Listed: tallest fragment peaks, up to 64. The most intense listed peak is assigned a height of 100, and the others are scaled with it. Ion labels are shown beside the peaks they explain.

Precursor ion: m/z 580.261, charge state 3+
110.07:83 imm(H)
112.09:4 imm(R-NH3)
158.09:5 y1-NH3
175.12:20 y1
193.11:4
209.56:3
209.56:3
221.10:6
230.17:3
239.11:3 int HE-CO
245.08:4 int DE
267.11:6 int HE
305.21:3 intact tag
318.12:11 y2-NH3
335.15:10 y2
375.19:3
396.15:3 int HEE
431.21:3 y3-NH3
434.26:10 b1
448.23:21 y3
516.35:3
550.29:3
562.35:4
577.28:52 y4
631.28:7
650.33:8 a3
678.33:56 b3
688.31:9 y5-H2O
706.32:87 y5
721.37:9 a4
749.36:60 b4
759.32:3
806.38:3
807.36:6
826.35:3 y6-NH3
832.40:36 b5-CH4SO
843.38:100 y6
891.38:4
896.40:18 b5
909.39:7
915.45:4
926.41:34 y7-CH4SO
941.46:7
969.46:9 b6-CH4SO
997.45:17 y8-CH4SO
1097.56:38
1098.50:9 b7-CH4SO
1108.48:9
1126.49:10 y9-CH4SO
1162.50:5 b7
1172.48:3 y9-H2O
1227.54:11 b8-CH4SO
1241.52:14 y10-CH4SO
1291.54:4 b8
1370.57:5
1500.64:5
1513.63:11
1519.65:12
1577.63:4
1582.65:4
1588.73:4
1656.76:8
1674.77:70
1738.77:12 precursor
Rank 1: (+304.21)-EDEAM(+15.99)HEEIC(+57.02)R
Est. probability: 99%
Share of listed intensity explained: 76%
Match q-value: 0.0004
Precursor neutral mass: 1737.761 Da
Order not shown by the fragments: D2-E3

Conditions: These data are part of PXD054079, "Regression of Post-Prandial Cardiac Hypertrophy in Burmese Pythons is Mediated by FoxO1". The sample originates from Python bivittatus. Sample details: material: heart ventricle tissue; mixed: pooled feeding timepoints (TMT multiplex). Digestion enzyme: trypsin. Acquisition was done on Q Exactive HF-X. Fragment peaks have been charge-reduced to 1+ wherever their charge could be determined.